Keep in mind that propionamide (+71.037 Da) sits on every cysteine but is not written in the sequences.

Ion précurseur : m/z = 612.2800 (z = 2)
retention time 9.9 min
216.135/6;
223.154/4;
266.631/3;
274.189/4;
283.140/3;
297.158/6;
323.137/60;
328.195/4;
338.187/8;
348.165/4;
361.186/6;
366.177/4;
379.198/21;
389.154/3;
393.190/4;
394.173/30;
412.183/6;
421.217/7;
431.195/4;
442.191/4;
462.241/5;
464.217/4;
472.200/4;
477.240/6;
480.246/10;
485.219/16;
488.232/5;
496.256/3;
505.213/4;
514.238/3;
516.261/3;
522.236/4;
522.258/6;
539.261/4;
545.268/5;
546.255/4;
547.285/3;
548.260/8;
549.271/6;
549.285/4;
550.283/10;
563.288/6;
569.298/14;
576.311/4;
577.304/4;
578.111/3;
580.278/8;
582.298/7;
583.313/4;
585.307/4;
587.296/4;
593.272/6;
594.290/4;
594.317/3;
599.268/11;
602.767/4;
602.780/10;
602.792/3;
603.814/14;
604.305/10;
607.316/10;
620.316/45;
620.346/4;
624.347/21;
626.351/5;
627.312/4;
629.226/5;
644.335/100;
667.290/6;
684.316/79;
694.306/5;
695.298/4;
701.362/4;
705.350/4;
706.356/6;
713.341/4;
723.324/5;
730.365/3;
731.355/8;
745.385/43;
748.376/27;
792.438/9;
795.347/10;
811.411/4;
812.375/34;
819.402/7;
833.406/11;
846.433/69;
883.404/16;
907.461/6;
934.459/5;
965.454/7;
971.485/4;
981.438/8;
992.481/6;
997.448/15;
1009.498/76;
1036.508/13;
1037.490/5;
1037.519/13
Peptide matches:
  EPNAQAQM[Oxidation]YR, probability 99%
Molecular formula: C50H78N16O18S
Share of listed intensity explained: 33%
Cleavages seen: 6 of 9
Source protein: AP-2 complex subunit alpha-1 (AP2A1, O95782)
Taxon: Homo sapiens
Measured neutral mass: 1222.545 Da
Peptide ends: one end was not made by the enzyme
Residues the ladder does not order: E1-P2, A6-Q7, Y9-R10
What each peak is: {"y5": 684.316, "b3-H2O": 323.137, "y5-CH4SO": 620.316, "y6": 812.375, "b4-H2O": 394.173, "y6-CH4SO": 748.376, "y7": 883.404, "y3": 485.219, "y8": 997.448, "y6-NH3": 795.347, "y2": 338.187, "prec-CH4SO++": 580.278, "y3-CH4SO": 421.217, "b6-H2O": 593.272, "y5-NH3": 667.290, "b4": 412.183, "b5-H2O": 522.236, "PNA internal": 283.140}

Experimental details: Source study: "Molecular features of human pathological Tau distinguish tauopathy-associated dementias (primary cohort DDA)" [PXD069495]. The biological source of the sample is Homo sapiens. Protease: trypsin. MS used: timsTOF Pro.